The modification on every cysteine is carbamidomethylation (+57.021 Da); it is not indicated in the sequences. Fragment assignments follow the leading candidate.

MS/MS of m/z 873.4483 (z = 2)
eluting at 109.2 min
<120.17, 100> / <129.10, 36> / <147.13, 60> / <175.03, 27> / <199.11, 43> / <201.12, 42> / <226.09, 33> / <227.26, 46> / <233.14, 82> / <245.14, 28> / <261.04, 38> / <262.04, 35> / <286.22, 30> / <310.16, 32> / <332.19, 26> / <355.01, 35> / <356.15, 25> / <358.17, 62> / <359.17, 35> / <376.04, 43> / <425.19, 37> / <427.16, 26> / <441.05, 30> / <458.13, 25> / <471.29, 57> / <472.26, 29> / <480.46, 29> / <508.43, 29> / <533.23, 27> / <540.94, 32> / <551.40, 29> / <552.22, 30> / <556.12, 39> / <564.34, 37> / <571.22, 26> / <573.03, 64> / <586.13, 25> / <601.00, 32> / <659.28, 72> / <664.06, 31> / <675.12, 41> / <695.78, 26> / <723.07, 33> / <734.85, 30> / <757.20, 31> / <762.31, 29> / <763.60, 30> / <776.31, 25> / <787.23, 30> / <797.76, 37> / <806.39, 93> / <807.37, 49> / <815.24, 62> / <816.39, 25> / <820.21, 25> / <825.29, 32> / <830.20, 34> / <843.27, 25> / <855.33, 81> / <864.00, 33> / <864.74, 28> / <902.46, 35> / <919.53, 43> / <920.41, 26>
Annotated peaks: 120.17 (immonium F); 175.03 (y_1); 199.11 (a_2); 227.26 (b_2); 471.29 (b_4); 573.03 (y_10^2+); 659.28 (y_6); 695.78 (y_12^2+); 806.39 (y_7); 807.37 (y_7 isotope); 864.74 (p-H2O^2+); 919.53 (y_8); 920.41 (y_8 isotope)
First choice: ILEDMPQIFGEQVAR 0.99
Mods: none
Molecular formula: C77H124N20O24S
Share of listed intensity explained: 27%
Bond coverage: 8 of 14
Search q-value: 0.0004
Source protein: Potassium channel tetramerisation domain containing 14 (Kctd14, A0A0U1RNG7)
Location: 159-173
Species: Mus musculus
Measured neutral mass: 1744.882 Da
Stretches of unproven order: P6-Q7, G10-A14

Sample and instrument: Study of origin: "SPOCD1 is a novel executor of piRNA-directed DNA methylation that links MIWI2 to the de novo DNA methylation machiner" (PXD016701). Source organism: Mus musculus. Digest: trypsin. Fragmentation: HCD; instrument: Orbitrap Fusion Lumos. Fragments were measured at unit resolution, so match them within 0.5 m/z.